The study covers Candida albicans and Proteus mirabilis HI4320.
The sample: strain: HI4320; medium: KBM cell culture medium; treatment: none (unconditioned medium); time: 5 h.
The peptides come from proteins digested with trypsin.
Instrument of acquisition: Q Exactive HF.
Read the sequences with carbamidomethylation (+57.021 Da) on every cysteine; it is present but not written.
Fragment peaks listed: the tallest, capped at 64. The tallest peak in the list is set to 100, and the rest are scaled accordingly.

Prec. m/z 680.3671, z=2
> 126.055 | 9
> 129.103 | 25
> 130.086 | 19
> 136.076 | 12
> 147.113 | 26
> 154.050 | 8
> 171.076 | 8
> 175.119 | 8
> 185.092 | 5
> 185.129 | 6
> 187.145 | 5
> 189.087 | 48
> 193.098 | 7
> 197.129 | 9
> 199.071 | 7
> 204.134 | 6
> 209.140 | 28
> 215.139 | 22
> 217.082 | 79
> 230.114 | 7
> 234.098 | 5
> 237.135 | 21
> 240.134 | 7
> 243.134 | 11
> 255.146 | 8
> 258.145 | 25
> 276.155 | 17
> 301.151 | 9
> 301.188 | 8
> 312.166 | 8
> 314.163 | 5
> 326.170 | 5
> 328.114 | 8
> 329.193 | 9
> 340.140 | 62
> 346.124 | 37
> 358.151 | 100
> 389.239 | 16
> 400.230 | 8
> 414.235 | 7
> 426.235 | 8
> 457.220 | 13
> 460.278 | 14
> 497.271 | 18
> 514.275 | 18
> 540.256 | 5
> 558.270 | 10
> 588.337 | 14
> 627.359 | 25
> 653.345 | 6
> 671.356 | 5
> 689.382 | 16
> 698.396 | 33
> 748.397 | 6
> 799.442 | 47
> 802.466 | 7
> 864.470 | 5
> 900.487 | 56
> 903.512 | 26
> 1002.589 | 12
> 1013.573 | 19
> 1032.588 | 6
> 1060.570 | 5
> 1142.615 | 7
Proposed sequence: GYHVTITGAALEK, probability 0.99
Formula: C61H98N16O19
Theoretical neutral mass: 1358.7194 Da
Backbone bonds with an ion: 9 of 12
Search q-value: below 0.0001
Source protein: Chaperone protein ClpB (clpB, B4EUX6)
Location: 790-802
Annotated peaks: y1-H2O (129.103), y1-NH3 (130.086), immonium Y (136.076), y1 (147.113), a2 (193.098), int TGA (230.114), y2-H2O (258.145), y2 (276.155), int TGAA (301.151), b3-H2O (340.140), b3 (358.151), y3 (389.239), b4 (457.220), y4 (460.278), b5-H2O (540.256), b5 (558.270), y6 (588.337), b6-H2O (653.345), b6 (671.356), y7 (689.382), y8 (802.466), y9 (903.512), y10 (1002.589)